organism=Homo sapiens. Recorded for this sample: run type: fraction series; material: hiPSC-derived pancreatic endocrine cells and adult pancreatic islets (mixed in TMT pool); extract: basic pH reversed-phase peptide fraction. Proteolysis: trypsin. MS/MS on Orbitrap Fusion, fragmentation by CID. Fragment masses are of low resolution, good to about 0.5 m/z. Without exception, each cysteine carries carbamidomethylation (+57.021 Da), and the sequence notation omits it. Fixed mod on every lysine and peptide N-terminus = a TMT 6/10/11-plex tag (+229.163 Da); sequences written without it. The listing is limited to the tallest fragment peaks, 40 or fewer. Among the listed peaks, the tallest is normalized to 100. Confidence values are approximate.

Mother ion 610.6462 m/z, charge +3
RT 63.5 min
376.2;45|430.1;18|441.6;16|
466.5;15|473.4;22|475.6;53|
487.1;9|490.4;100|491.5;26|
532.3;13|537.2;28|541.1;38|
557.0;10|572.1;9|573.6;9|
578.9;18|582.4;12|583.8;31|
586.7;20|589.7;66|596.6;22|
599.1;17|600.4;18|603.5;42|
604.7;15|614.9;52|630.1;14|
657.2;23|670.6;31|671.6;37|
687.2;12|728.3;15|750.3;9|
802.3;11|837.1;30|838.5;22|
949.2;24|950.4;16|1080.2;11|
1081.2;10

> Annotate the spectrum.
- y1 +K, 376.2
- y2 +N, 490.4
- y3 +I, 603.5
- y4 +M[+15.9949], 750.3
- y5++ +M, 441.6
- b3 +EQL, 600.4
- b6++ +SDM[+15.9949], 475.6
- b7++ +M, 541.1
- b9++ +M[+15.9949]I, 670.6
- b10++ +N, 728.3
- b3-H2O, 582.4
- y2 isotope, 491.5
- y3 isotope, 604.7

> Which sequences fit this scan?
EQLSDM[+15.9949]MM[+15.9949]INK, highly likely

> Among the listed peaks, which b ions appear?
b3, b6, b7, b9 and b10.

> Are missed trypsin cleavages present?
No site was missed.

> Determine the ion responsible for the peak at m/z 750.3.
It is y4 at m/z 750.3: the last 4 residues (MINK), charge 1+.

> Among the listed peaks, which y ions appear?
y1, y2, y3, y4 and y5.